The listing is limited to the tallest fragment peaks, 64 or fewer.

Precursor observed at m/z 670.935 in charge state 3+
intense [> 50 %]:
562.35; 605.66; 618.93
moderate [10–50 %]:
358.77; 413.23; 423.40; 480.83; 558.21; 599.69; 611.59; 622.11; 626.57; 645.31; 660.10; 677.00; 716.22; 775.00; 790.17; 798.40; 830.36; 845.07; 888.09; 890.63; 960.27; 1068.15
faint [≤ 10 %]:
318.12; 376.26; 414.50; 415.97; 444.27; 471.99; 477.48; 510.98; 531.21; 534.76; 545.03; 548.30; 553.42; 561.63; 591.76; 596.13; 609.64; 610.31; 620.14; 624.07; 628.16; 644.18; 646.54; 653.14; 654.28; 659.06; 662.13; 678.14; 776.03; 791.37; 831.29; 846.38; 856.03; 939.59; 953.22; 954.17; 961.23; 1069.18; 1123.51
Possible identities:
#1 (tmt)-TLSNAEDYLDDEDS(ph)D (0.99)
Mods: a TMT 6/10/11-plex tag on the N-terminus and phosphorylation on S14 | Bond coverage: 11 of 14 | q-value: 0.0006 | Organism: Homo sapiens | Neutral mass: 2009.783 Da
Peaks accounted for:
318.12  y3-H3PO4
358.77  b5^2+
415.97  y3
444.27  b2
480.83  b7^2+
531.21  b3
545.03  y4
562.35  b8^2+
618.93  b9^2+
628.16  b4-NH3
645.31  b4
660.10  y5
677.00  y6-H3PO4
678.14  y6-H3PO4 13C
716.22  b5
775.00  y6
776.03  y6 13C
790.17  y7-H3PO4
791.37  y7-H3PO4 13C
798.40  b12^2+
856.03  b13^2+
888.09  y7
890.63  b14-H3PO4^2+
953.22  y8-H3PO4
954.17  y8-H3PO4 13C
960.27  b7
961.23  b7 13C
1068.15  y9-H3PO4
1069.18  y9-H3PO4 13C
1123.51  b8

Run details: Organism: Homo sapiens. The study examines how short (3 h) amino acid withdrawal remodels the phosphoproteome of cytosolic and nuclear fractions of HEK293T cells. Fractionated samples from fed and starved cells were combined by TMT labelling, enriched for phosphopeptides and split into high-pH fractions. Sample conditions: strain: HEK293T; material: cells; extract: phosphopeptide enrichment (Fe-NTA); fraction: 1. The enzyme used for digestion was trypsin. Precursors were fragmented using CID; instrument: Orbitrap Fusion Lumos. MS2 resolution: low (0.5 m/z tolerance).